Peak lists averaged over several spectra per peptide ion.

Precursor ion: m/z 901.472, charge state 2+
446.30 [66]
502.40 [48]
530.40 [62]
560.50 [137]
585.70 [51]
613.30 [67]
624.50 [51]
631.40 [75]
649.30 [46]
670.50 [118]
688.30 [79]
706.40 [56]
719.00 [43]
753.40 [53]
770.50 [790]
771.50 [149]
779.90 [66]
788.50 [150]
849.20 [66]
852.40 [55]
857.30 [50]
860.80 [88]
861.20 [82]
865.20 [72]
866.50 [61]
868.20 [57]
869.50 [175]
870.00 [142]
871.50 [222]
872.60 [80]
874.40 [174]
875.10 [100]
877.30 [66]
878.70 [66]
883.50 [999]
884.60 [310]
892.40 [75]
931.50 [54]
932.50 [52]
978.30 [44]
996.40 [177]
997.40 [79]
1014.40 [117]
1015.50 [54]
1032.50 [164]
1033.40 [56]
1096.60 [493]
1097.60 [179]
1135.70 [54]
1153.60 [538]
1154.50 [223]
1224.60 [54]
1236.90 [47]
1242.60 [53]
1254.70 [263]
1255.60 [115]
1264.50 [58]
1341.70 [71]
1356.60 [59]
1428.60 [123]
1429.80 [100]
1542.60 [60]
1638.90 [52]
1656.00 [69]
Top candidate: LLM[+15.9949]SSTGPQTPINGELK (very high, 99%)
Mods: oxidation on M3 | Calculated monoisotopic mass: 1800.9292 Da | From protein: Enhancer of mRNA-decapping protein 4-like protein pdc1 (pdc1, O13892) | Residues whose order the peaks leave open: P8-Q9, P11-I12, G14-K17
Assigned peaks:
446.30: y4
530.40: b5-H2O
560.50: y5
631.40: b6-H2O
649.30: b6
688.30: b7-H2O
706.40: b7
753.40: y7-NH3
770.50: y7
771.50: y7 iso1
788.50: y15(2+)
871.50: y8
872.60: y8 iso1
931.50: b9
1014.40: b10-H2O
1032.50: b10
1033.40: b10 iso1
1096.60: y10
1097.60: y10 iso1
1135.70: y11-H2O
1153.60: y11
1154.50: y11 iso1
1224.60: b12-H2O
1242.60: b12
1254.70: y12
1255.60: y12 iso1
1341.70: y13
1356.60: b13
1428.60: y14
1638.90: b16-NH3

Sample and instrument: Derived from Schizosaccharomyces pombe. Fragmentation by CID. The fragment scans are low resolution (about ±0.5 m/z).